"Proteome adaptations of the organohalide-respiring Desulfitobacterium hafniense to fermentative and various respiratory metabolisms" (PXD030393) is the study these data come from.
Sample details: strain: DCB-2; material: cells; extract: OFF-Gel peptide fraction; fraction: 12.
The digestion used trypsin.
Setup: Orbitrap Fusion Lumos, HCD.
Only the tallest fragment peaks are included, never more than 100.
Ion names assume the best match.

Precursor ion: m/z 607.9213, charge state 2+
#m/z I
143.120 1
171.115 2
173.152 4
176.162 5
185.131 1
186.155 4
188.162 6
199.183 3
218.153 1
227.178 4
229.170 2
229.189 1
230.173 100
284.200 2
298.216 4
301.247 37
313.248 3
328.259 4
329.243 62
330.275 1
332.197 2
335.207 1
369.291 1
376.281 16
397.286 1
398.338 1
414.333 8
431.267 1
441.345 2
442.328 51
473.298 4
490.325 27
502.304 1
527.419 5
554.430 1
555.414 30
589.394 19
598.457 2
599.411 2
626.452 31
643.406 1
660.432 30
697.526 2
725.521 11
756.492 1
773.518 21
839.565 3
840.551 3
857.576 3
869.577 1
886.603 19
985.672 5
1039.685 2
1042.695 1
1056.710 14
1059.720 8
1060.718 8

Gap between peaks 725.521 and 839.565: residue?
The spacing of 114.044 matches asparagine (N), whose residue mass is 114.043.

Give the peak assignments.
376.28 [y1 +K(tmt)], 490.33 [y2 +N], 589.39 [y3 +V], 660.43 [y4 +A], 773.52 [y5 +I], 886.60 [y6 +I], 329.24 [b1 +(tmt)-V], 442.33 [b2 +I], 555.41 [b3 +I], 626.45 [b4 +A], 725.52 [b5 +V], 839.57 [b6 +N], 473.30 [y2-NH3], 643.41 [y4-NH3], 756.49 [y5-NH3], 869.58 [y6-NH3], 301.25 [a1], 414.33 [a2], 527.42 [a3], 598.46 [a4], 697.53 [a5], 599.41 [parent-NH3++], 143.12 [internal AV-CO], 171.12 [internal AV], 185.13 [internal IA], 199.18 [internal II-CO], 227.18 [internal II], 284.20 [internal IAV], 298.22 [internal IIA], 397.29 [internal IIAV], 230.17 [tag ion]

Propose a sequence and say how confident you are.
1. (tmt)-VIIAVNK(tmt) [99%]